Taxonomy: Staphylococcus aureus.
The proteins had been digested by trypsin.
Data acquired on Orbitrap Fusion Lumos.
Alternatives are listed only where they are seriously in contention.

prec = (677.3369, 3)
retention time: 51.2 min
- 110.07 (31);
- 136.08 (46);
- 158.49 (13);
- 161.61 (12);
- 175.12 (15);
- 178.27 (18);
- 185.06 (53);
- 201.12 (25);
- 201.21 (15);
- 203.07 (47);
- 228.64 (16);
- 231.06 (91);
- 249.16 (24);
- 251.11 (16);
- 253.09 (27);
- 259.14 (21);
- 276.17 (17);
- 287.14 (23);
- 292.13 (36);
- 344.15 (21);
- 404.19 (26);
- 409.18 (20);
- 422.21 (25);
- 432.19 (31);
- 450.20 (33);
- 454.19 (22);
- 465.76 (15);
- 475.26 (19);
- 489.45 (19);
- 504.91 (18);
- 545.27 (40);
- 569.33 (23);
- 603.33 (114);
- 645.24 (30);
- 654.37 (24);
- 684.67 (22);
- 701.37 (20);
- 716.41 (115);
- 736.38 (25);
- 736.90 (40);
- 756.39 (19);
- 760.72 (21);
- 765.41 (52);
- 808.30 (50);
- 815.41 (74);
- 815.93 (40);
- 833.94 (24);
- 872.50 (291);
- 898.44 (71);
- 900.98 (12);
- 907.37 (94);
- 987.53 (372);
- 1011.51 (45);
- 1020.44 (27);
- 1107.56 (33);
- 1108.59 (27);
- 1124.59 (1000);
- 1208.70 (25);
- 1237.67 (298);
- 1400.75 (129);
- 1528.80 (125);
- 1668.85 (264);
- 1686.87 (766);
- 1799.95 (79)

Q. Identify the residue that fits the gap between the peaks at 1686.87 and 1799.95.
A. The peaks are 113.08 apart, matching leucine or isoleucine (L/I) with residue mass 113.08.

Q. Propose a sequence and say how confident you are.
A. DDIGTGAYIHDGVIQQATR
Posterior probability: 99%

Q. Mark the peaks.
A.
y1: 175.12
y2: 276.17
y4: 475.26
y5: 603.33
y6: 716.41
y8: 872.50
y9: 987.53
y10: 1124.59
y11: 1237.67
y12: 1400.75
y14: 1528.80
y15++: 815.41
y16: 1686.87
y17: 1799.95
b2: 231.06
b3: 344.15
y2-NH3: 259.14
y10-NH3: 1107.56
y14-NH3++: 756.39
y16-H2O: 1668.85
a2: 203.07
internal HD: 253.09
internal GTGA: 287.14
internal GAY: 292.13
internal HDGV: 409.18
immonium H: 110.07
immonium Y: 136.08

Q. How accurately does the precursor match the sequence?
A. Calculated m/z: 677.3361; error: +1.2 ppm.

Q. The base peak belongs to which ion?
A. Peak at m/z 1124.59, assigned y10: the last 10 residues (HDGVIQQATR), charge 1+.